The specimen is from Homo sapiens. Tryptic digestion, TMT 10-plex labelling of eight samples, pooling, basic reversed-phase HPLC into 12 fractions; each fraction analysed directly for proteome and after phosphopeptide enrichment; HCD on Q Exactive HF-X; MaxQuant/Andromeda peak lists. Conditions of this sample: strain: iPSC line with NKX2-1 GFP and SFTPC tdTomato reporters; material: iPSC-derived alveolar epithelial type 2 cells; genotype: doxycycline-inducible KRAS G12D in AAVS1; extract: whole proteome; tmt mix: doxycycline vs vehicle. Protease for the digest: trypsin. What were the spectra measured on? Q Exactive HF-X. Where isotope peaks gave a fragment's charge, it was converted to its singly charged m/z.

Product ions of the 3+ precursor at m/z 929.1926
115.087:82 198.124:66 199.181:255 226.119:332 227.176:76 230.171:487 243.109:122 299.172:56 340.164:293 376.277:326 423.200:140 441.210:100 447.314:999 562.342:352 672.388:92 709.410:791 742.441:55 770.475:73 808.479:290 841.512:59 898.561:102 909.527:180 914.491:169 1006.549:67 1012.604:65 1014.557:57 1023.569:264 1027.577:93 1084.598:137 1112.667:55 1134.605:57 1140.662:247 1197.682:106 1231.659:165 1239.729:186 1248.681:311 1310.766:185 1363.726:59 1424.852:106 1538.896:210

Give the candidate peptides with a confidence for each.
LIGDAAK(tmt)NQVALNPQNTVFDAK(tmt) [confident]

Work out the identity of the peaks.
y2 (447.314) | y4 (709.410) | intact tag (230.171) | y3 (562.342) | int(PQ) (226.119) | y1 (376.277) | y9 (1248.681) | int(NPQ) (340.164) | y5 (808.479) | y7 (1023.569) | a2 (199.181) | b9 (1140.662) | b10 (1239.729) | b11 (1310.766) | y6 (909.527) | y9-NH3 (1231.659) | int(NQ) (243.109) | b7 (898.561) | int(PQNT) (441.210) | b2 (227.176) | y7-NH3 (1006.549) | int(PQ-CO) (198.124) | b8 (1012.604) | y8-NH3 (1134.605) | int(QVA) (299.172) | a9 (1112.667)

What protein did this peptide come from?
Heat shock 70 kDa protein 1A (HSPA1A, P0DMV8), residues 50 to 71.

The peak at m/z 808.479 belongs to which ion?
Ion: y5. m/z: 808.479. Corresponds to the last 5 residues (VFDAK), charge 1+.